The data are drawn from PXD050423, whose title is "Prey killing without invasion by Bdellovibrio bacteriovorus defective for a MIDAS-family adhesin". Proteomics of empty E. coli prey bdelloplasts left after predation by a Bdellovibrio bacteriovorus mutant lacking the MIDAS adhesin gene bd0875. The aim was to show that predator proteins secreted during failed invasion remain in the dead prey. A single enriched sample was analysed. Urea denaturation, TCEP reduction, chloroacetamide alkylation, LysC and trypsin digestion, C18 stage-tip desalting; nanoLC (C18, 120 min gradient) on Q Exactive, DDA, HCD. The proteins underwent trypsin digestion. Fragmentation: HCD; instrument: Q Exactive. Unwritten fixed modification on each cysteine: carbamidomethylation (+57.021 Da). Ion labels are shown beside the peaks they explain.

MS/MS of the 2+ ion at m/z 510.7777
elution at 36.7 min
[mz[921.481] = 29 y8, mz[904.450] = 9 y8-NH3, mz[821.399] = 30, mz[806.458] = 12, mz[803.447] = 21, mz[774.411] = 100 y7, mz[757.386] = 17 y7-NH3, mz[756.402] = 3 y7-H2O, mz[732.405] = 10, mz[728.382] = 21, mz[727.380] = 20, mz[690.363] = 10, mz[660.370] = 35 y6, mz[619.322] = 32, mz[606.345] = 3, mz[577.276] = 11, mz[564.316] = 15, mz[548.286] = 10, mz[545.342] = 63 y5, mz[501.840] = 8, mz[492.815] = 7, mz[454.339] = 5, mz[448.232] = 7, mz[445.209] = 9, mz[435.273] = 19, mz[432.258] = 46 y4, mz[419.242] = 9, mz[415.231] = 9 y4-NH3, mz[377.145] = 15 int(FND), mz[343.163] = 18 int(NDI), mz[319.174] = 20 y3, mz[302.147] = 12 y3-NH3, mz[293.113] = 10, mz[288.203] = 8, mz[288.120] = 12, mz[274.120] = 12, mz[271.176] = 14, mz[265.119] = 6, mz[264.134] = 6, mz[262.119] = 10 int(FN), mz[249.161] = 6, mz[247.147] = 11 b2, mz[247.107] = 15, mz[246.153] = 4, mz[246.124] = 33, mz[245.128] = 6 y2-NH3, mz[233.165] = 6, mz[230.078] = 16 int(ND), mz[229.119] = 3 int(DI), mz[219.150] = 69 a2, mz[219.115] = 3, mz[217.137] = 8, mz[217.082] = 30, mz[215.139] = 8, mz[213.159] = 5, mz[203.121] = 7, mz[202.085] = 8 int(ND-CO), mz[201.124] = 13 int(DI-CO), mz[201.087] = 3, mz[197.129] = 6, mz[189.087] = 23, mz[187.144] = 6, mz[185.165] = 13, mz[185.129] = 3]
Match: VFNDILGSR
How sure: 99%
Modifications: none
Monoisotopic mass: 1019.5400 Da
Cleavages seen: 6 of 8
Observed mass: 1019.541 Da
Cleavage: one end was not made by the enzyme
Order not shown by the fragments: G7-R9